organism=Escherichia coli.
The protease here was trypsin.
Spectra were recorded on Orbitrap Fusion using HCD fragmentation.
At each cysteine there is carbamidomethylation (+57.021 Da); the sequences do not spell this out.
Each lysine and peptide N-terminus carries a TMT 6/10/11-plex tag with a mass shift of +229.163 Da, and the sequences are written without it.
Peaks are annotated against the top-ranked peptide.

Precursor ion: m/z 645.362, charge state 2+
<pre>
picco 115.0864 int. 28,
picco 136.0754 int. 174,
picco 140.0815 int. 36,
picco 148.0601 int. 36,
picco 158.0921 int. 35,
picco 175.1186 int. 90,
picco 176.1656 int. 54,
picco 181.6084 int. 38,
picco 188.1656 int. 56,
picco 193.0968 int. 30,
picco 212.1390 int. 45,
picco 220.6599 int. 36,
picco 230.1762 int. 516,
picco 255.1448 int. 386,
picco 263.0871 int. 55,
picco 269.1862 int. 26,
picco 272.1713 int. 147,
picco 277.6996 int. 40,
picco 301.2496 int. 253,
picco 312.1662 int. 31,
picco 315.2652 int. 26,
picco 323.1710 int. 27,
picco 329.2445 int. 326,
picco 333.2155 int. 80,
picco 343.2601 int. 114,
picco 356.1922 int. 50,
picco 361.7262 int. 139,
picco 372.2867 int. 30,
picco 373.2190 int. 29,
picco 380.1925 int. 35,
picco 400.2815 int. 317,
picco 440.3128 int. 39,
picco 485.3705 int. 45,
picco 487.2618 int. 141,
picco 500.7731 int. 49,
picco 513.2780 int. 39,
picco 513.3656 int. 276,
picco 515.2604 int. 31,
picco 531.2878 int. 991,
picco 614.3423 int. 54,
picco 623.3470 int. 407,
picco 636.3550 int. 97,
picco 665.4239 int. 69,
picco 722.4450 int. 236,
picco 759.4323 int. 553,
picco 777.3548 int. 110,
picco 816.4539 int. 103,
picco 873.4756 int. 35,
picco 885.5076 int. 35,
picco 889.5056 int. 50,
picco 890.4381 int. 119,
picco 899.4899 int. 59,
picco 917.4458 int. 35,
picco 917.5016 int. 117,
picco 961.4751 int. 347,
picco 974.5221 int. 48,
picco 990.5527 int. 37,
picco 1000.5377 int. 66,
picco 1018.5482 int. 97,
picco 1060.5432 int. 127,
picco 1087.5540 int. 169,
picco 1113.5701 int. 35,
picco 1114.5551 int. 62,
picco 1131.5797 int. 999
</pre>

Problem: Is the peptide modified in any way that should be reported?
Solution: None.

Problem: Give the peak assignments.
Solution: 175.1186 -> y1, 272.1713 -> y2, 373.2190 -> y3, 531.2878 -> y5, 777.3548 -> y7, 890.4381 -> y8, 961.4751 -> y9, 329.2445 -> b1, 400.2815 -> b2, 513.3656 -> b3, 759.4323 -> b5, 816.4539 -> b6, 917.5016 -> b7, 1018.5482 -> b8, 158.0921 -> y1-NH3, 255.1448 -> y2-NH3, 356.1922 -> y3-NH3, 513.2780 -> y5-H2O, 899.4899 -> b7-H2O, 1000.5377 -> b8-H2O, 301.2496 -> a1, 372.2867 -> a2, 485.3705 -> a3, 889.5056 -> a7, 990.5527 -> a8, 636.3550 -> p-H2O 2+

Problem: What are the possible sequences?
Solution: VAIMDGTTPR - very strong, 99%